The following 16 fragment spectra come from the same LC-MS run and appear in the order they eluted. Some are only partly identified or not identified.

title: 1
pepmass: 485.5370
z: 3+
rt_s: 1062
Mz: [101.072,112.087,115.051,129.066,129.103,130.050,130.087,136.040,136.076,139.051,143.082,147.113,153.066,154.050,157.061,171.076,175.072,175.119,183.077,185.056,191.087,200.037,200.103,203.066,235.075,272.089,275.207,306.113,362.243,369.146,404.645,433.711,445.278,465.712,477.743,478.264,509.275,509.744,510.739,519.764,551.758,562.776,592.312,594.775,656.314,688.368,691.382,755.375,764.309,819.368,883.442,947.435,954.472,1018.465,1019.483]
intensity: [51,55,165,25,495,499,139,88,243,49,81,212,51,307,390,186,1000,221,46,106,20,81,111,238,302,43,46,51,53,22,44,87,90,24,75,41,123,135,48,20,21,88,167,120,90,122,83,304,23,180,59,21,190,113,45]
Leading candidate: DSSM(+15.99)AQYMM(+31.99)SKK (50%); else DSSM(+15.99)AQYM(+31.99)MSKK (40%)
The site of the modification is ambiguous.
Protein: Heat shock protein 83-1 (LMXM_32_0312, E9B3L2) | Location: 593-604 | Taxon: Leishmania mexicana
Assigned peaks under the best match: 175.072 a2, 129.103 y1-H2O, 136.076 Y immonium, 203.066 b2, 147.113 y1, 819.368 y6, 130.087 y1-NH3, 509.744 y8++, 1018.465 y8, 185.056 b2-H2O, 656.314 y5, 362.243 y3, 306.113 internal-SM(+15.99)A, 101.072 Q immonium, 275.207 y2, 272.089 b3-H2O, 465.712 y7-NH3++, 947.435 y7

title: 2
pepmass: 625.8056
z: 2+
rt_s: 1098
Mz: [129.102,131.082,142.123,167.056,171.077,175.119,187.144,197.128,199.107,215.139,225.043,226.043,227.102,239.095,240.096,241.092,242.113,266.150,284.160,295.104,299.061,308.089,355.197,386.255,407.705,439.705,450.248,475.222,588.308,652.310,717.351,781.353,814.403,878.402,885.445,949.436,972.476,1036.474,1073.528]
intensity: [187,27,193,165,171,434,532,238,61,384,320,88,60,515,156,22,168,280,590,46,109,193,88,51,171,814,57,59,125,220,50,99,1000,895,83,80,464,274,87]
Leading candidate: ITSAPESDM(+15.99)KR (99%)
Share of listed intensity explained: 72% | Protein: Heat shock protein 83-1 (LMXM_32_0312, E9B3L2) | Location: 157-167 | Taxon: Leishmania mexicana
Assigned peaks: 814.403 y7-CH4SO, 878.402 y7, 439.705 y7++, 284.160 b3-H2O, 187.144 a2, 972.476 y9-CH4SO, 175.119 y1, 215.139 b2, 1036.474 y9, 197.128 b2-H2O, 652.310 y5, 407.705 y7-CH4SO++, 588.308 y5-CH4SO, 781.353 y6, 355.197 b4-H2O, 1073.528 y10-CH4SO, 885.445 y8-CH4SO, 949.436 y8, 199.107 internal-PE-CO, 227.102 internal-PE, 475.222 y8++, 450.248 y3, 717.351 y6-CH4SO

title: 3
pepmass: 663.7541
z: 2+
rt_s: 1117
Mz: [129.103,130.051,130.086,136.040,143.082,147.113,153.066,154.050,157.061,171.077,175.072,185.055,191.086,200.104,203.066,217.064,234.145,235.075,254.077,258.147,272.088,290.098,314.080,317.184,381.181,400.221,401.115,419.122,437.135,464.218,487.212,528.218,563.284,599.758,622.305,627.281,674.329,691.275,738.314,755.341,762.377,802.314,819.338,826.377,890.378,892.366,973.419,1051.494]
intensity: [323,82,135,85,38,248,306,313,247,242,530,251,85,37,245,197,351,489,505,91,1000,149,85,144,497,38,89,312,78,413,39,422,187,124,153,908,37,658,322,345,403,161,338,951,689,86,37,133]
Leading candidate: DSSM(+15.99)AQYMM(+31.99)SK (45%); else DSSM(+15.99)AQYM(+31.99)MSK (45%)
The site of the modification is ambiguous.
Protein: Heat shock protein 83-1 (LMXM_32_0312, E9B3L2) | Location: 593-603 | Taxon: Leishmania mexicana
Assigned peaks under the best match: 272.088 b3-H2O, 890.378 y7, 691.275 y5, 175.072 a2, 235.075 internal-SM(+15.99), 528.218 y4, 234.145 y2, 819.338 y6, 129.103 y1-H2O, 419.122 b4-H2O, 185.055 b2-H2O, 147.113 y1, 203.066 b2, 217.064 internal-SM(+15.99)-H2O, 802.314 y6-NH3, 290.098 b3, 130.086 y1-NH3, 437.135 b4, 973.419 y8-CH4SO, 200.104 internal-AQ

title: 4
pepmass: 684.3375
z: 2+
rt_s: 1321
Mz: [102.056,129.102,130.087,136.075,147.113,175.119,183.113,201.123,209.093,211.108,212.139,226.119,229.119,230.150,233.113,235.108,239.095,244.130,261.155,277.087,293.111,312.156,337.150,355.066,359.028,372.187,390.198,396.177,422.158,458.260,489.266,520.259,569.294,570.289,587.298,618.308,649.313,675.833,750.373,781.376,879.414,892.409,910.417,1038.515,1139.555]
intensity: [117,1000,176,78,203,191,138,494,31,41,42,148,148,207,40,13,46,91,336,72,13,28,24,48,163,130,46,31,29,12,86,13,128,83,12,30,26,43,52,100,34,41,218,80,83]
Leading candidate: EVTKEYEVQ(+0.98)NK (95%)
Share of listed intensity explained: 81% | Protein: Heat shock protein 83-1 (LMXM_32_0312, E9B3L2) | Location: 254-264 | Taxon: Leishmania mexicana
Assigned peaks: 129.102 y1-H2O, 201.123 a2, 261.155 y2, 910.417 y7, 230.150 internal-TK, 147.113 y1, 130.087 y1-NH3, 229.119 b2, 372.187 y3-H2O, 569.294 b5-H2O, 102.056 a1, 781.376 y6, 244.130 y2-NH3, 489.266 y4, 570.289 y9++, 1139.555 y9, 1038.515 y8, 136.075 Y immonium, 750.373 b6, 390.198 y3, 675.833 p-NH3++, 212.139 internal-TK-H2O, 211.108 b2-H2O, 892.409 y7-H2O, 879.414 b7, 618.308 y5, 422.158 internal-EYE, 312.156 b3-H2O, 293.111 internal-EY, 587.298 b5, 458.260 b4

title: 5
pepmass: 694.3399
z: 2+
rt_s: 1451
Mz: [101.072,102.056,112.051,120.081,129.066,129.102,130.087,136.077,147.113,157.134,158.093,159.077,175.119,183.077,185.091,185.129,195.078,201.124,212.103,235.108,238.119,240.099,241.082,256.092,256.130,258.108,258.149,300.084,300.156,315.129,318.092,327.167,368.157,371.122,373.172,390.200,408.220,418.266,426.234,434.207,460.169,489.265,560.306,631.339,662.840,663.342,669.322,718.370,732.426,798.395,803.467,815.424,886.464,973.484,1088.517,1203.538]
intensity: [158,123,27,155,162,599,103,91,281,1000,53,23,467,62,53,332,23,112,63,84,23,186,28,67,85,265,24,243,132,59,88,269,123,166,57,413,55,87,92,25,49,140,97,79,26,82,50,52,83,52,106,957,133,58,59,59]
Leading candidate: ALDDSAPSAAVNQ(+0.98)K (85%); else ALDDSAPSAAVN(+0.98)QK (15%)
The site of the modification is ambiguous.
Share of listed intensity explained: 65% | Protein: CS domain-containing protein (LMXM_28_2170, E9B038) | Location: 357-370 | Taxon: Leishmania mexicana
Assigned peaks under the best match: 157.134 a2, 815.424 y8, 129.102 y1-H2O, 390.200 y3, 185.129 b2, 147.113 y1, 327.167 internal-APSA, 300.084 internal-DDS-H2O, 489.265 y4, 886.464 y9, 300.156 b3, 130.087 y1-NH3, 560.306 y5, 426.234 internal-PSAAV, 318.092 internal-DDS, 256.130 internal-SAP, 631.339 y6, 1203.538 y12, 1088.517 y11, 973.484 y10, 373.172 y3-NH3, 408.220 y8++, 185.091 internal-PS, 718.370 y7, 798.395 y8-NH3, 159.077 internal-SA, 238.119 internal-SAP-H2O

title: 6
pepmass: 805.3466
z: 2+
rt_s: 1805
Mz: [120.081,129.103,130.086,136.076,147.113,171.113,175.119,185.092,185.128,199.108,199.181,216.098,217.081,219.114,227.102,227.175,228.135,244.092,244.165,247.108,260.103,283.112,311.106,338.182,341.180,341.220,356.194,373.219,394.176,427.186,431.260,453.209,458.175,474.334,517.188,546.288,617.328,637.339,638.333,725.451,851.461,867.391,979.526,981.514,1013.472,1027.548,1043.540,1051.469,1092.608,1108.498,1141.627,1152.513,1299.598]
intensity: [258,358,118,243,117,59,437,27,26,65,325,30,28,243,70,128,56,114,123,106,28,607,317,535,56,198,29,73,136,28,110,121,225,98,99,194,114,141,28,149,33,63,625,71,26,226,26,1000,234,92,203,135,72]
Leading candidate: M(+15.99)YFTPSPTTDDYR (99%)
Share of listed intensity explained: 48% | Protein: NAD-specific glutamate dehydrogenase (LMXM_15_1010, E9AQA0) | Location: 335-347 | Taxon: Leishmania mexicana
Assigned peaks: 1051.469 y9, 283.112 a2, 338.182 y2, 175.119 y1, 311.106 b2, 120.081 F immonium, 136.076 Y immonium, 458.175 b3, 394.176 b3-CH4SO, 1152.513 y10, 453.209 y3, 247.108 b2-CH4SO, 199.108 internal-TP, 867.391 y7, 171.113 internal-TP-CO, 217.081 internal-TD, 185.092 internal-PS

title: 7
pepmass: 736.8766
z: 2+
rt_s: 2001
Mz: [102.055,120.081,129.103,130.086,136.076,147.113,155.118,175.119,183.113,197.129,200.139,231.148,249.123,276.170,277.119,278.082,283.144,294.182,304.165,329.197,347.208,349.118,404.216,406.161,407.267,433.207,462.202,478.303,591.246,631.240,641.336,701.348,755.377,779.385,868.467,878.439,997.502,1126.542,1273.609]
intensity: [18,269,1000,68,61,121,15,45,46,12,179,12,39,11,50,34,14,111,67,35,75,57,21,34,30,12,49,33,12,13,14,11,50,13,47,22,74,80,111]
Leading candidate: AKFEELNM(+31.99)ALFK (90%)
Share of listed intensity explained: 89% | Protein: Glucose-regulated protein 78 (LMXM_28_1200, E9AZT9) | Location: 330-341 | Taxon: Leishmania mexicana
Assigned peaks: 129.103 y1-H2O, 120.081 F immonium, 200.139 b2, 147.113 y1, 1273.609 y10, 294.182 y2, 1126.542 y9, 347.208 b3, 997.502 y8, 130.086 y1-NH3, 349.118 internal-NM(+31.99)A, 755.377 y6, 277.119 internal-FE, 462.202 internal-LNM(+31.99)A, 868.467 y7, 183.113 b2-NH3, 249.123 internal-FE-CO, 329.197 b3-H2O, 278.082 internal-NM(+31.99), 406.161 internal-FEE, 478.303 y4, 407.267 y3, 102.055 E immonium, 641.336 y5, 276.170 y2-H2O

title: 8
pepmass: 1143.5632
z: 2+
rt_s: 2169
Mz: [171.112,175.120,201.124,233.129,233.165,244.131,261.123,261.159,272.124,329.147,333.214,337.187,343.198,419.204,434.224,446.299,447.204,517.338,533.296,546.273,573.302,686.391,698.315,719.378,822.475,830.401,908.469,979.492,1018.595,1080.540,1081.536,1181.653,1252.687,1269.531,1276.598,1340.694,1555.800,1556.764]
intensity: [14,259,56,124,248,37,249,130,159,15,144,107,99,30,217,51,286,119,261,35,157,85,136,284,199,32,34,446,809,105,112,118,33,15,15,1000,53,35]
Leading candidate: VN(+0.98)GVGSSESTDAYPVGTFAISVK (90%)
Share of listed intensity explained: 30% | Protein: Uncharacterized protein (LMXM_31_0270, E9B2E8) | Location: 773-795 | Taxon: Leishmania mexicana
Assigned peaks: 1018.595 y10, 822.475 y8, 272.124 b3, 573.302 internal-PVGTFA, 333.214 y3, 517.338 y5, 1181.653 y11, 1555.800 y15, 446.299 y4, 244.131 a3, 1252.687 y12, 329.147 internal-N(+0.98)GVG

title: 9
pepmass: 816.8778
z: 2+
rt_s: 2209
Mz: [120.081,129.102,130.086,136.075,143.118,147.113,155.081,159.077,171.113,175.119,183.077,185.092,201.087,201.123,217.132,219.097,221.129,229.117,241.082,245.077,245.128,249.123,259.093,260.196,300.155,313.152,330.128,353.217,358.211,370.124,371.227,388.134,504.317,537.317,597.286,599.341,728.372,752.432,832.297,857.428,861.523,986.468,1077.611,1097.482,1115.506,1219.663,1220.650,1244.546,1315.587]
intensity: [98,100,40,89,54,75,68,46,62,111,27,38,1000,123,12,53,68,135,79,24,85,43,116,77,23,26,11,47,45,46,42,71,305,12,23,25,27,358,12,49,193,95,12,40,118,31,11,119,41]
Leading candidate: LGLSLDEEEEEAVEA (99%)
Share of listed intensity explained: 54% | Protein: Heat shock protein 83-1 (LMXM_32_0312, E9B3L2) | Location: 666-680 | Taxon: Leishmania mexicana
Assigned peaks: 201.087 y2-H2O, 229.117 internal-LD, 201.123 internal-LS, 1244.546 b11, 1115.506 b10, 259.093 internal-EE, 986.468 b9, 241.082 internal-EE-H2O, 388.134 internal-EEE, 171.113 b2, 143.118 a2, 219.097 y2, 857.428 b8, 353.217 b4-H2O, 370.124 internal-EEE-H2O, 371.227 b4, 1315.587 b12, 1097.482 b10-H2O, 728.372 b7, 599.341 b6, 245.077 internal-DE, 300.155 y3-H2O, 330.128 internal-EEA

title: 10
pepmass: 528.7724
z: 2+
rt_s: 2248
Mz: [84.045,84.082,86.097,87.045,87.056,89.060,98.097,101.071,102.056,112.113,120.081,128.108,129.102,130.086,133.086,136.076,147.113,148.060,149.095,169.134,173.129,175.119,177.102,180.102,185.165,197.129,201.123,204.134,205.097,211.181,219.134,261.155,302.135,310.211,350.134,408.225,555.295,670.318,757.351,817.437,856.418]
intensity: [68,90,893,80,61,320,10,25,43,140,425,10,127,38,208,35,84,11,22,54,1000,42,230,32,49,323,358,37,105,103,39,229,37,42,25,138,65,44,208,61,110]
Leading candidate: SLVSDFFGGK (99%)
Share of listed intensity explained: 70%
Assigned peaks: 173.129 a2, 86.097 L/I immonium, 120.081 F immonium, 201.123 b2, 177.102 internal-FG-CO, 261.155 y3, 757.351 y7, 408.225 y4, 129.102 y1-H2O, 856.418 y8, 205.097 internal-FG, 84.082 K-NH3 immonium, 147.113 y1, 555.295 y5, 670.318 y6, 130.086 y1-NH3, 204.134 y2, 302.135 internal-VSD, 350.134 internal-SDF

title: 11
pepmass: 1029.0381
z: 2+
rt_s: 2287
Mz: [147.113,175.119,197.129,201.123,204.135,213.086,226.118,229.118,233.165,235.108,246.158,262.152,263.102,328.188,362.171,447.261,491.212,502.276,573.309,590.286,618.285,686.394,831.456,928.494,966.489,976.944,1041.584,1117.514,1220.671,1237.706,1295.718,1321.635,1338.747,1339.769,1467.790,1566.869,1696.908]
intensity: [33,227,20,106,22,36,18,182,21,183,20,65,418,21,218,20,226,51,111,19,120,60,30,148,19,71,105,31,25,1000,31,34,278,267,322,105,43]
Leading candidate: DFVEVETPVLNQIAGGAAAR (99%)
Share of listed intensity explained: 82% | Protein: Lysine--tRNA ligase (LMXM_15_0230, E9AQ24) | Location: 249-268 | Taxon: Leishmania mexicana
Assigned peaks: 1237.706 y13, 263.102 b2, 1467.790 y15, 1338.747 y14, 175.119 y1, 491.212 b4, 362.171 b3, 235.108 a2, 229.118 internal-VE, 928.494 y10, 573.309 y7, 201.123 internal-VE-CO, 1041.584 y11, 1566.869 y16, 686.394 y8, 502.276 y6, 1220.671 y13-NH3, 328.188 internal-VEV, 197.129 internal-PV, 246.158 y2, 590.286 b5

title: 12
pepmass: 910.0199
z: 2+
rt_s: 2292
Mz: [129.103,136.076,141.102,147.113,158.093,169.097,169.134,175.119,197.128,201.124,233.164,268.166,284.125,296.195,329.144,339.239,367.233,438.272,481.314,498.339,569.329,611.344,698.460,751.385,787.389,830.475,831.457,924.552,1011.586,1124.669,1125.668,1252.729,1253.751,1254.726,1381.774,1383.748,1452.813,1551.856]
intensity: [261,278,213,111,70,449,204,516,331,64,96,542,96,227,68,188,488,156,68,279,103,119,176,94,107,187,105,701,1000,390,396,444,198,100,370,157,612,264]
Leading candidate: APVVAEQLSPESLPLLR (99%)
Share of listed intensity explained: 78% | Protein: Dipeptidyl peptidase 3 (LMXM_05_0960, E9AKK2) | Location: 46-62 | Taxon: Leishmania mexicana
Assigned peaks: 1011.586 y9, 924.552 y8, 1452.813 y13, 268.166 b3, 175.119 y1, 367.233 b4, 169.097 b2, 1252.729 y11, 1125.668 y10 13C, 1124.669 y10, 1381.774 y12, 197.128 internal-PV, 498.339 y4, 296.195 internal-PVV, 141.102 a2, 169.134 internal-PV-CO, 339.239 a4, 698.460 y6, 438.272 b5, 158.093 y1-NH3, 329.144 internal-AEQ, 481.314 y4-NH3, 201.124 internal-LS

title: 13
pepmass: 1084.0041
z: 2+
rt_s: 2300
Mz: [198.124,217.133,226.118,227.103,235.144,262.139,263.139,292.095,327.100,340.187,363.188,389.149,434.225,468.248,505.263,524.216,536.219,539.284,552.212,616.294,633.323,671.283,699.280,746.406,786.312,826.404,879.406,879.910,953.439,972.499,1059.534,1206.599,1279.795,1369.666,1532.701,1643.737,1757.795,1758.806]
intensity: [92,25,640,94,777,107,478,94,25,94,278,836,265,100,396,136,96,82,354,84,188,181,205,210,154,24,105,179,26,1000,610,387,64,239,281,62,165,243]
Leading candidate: YVFPQM(+31.99)YFSPELQAATDK (90%)
Share of listed intensity explained: 95% | Protein: HpcH/HpaI aldolase/citrate lyase domain-containing protein (LMXM_25_2010, E9AXT3) | Location: 190-207 | Taxon: Leishmania mexicana
Assigned peaks: 972.499 y9, 389.149 internal-PQM(+31.99), 235.144 a2, 226.118 internal-PQ, 1059.534 y10, 263.139 b2, 505.263 y5, 1206.599 y11, 552.212 internal-PQM(+31.99)Y, 1532.701 y13, 363.188 y3, 434.225 y4, 1758.806 y15 13C, 1369.666 y12, 746.406 y7, 699.280 internal-PQM(+31.99)YF, 633.323 y6, 879.910 y15++ 13C, 1757.795 y15, 786.312 internal-PQM(+31.99)YFS, 262.139 y2, 879.406 y15++, 468.248 internal-PELQ, 536.219 internal-FPQM(+31.99), 227.103 internal-PE, 292.095 internal-QM(+31.99), 340.187 internal-PEL, 198.124 internal-PQ-CO, 616.294 y6-NH3, 539.284 internal-PELQA, 1643.737 y14-NH3, 327.100 internal-M(+31.99)Y

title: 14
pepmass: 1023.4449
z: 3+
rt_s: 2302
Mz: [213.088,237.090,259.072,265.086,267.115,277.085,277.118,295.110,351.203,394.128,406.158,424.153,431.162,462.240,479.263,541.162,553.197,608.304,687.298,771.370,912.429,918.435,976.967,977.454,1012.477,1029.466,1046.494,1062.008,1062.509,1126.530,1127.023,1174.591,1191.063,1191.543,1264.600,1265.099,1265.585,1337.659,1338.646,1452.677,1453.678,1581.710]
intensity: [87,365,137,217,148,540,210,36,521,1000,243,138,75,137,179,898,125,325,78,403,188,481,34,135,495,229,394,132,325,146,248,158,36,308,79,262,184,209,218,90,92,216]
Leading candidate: C(+47.98)LEM(+15.99)FEEVAENKEDYKQFYEQFGK (85%); else another sequence or form (15%)
Share of listed intensity explained: 86% | Protein: Heat shock protein 83-1 (LMXM_32_0312, E9B3L2) | Location: 392-415 | Taxon: Leishmania mexicana
Assigned peaks: 394.128 b3, 541.162 b4, 277.085 internal-EM(+15.99), 351.203 y3, 1012.477 y16++, 918.435 y7, 771.370 y6, 1046.494 y8, 237.090 a2, 1062.509 y17++ 13C, 608.304 y5, 1127.023 y18++ 13C, 406.158 internal-FEE, 1029.466 y8-NH3, 265.086 b2, 1581.710 y12, 277.118 internal-FE, 1337.659 y10, 912.429 y14++, 479.263 y4, 1174.591 y9, 267.115 internal-M(+15.99)F-CO, 1126.530 y18++, 424.153 internal-EM(+15.99)F, 462.240 y4-NH3, 1062.008 y17++, 553.197 internal-EM(+15.99)FE, 1453.678 y11 13C, 1452.677 y11, 1264.600 y20++, 295.110 internal-M(+15.99)F, 1191.063 y19++, 976.967 y15++

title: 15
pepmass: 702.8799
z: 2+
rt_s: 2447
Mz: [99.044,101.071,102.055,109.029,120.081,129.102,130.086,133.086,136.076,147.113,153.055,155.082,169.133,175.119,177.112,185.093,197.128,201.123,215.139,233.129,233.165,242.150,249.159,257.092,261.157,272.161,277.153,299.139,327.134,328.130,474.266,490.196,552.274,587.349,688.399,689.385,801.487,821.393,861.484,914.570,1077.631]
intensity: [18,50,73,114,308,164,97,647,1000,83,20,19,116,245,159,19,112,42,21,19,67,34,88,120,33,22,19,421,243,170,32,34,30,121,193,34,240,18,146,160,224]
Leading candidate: YYYLLTGLLER at M+1 (90%)
Share of listed intensity explained: 56% | Protein: Cyclic nucleotide-binding domain-containing protein (LMXM_33_4620, E9B5N9) | Location: 533-543 | Taxon: Leishmania mexicana
Assigned peaks: 136.076 Y immonium, 299.139 a2, 175.119 y1, 327.134 b2, 801.487 y7, 1077.631 y9, 688.399 y6, 914.570 y8, 587.349 y5, 197.128 internal-LT-H2O, 249.159 internal-YL-CO, 102.055 E immonium, 490.196 b3, 272.161 internal-LTG, 215.139 internal-LT, 277.153 internal-YL

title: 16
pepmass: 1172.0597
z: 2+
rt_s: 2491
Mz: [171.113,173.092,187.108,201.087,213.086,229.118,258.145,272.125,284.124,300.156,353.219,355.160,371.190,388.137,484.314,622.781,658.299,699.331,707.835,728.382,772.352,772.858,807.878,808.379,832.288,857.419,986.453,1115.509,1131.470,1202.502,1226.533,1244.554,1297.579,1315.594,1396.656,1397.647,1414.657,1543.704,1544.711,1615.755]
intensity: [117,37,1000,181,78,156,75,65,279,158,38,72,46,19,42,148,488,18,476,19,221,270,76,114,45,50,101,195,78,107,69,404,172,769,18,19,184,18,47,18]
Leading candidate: LGLSLDEEEEEAVEAAVAETAPA (99%)
Share of listed intensity explained: 59% | Protein: Heat shock protein 83-1 (LMXM_32_0312, E9B3L2) | Location: 666-688 | Taxon: Leishmania mexicana
Assigned peaks: 187.108 y2, 1315.594 b12, 1244.554 b11, 1115.509 b10, 1414.657 b13, 201.087 internal-EA, 1297.579 b12-H2O, 300.156 internal-EAV, 229.118 internal-LD, 171.113 b2, 258.145 y3, 1226.533 b11-H2O, 272.125 internal-EAA, 857.419 b8, 371.190 internal-AVEA, 484.314 b5, 353.219 b4-H2O, 173.092 internal-TA, 728.382 b7, 388.137 internal-EEE, 1543.704 b14, 1396.656 b13-H2O

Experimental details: Source species: Leishmania mexicana MHOM/GT/2001/U1103. Recorded for this sample: run type: fraction series; time: promastigote stage; material: deflagellated cell bodies; extract: detergent-soluble (1% octylglucoside supernatant); fraction: gel slice 3. Digestion protease: trypsin. The mass spectrometer was Q Exactive.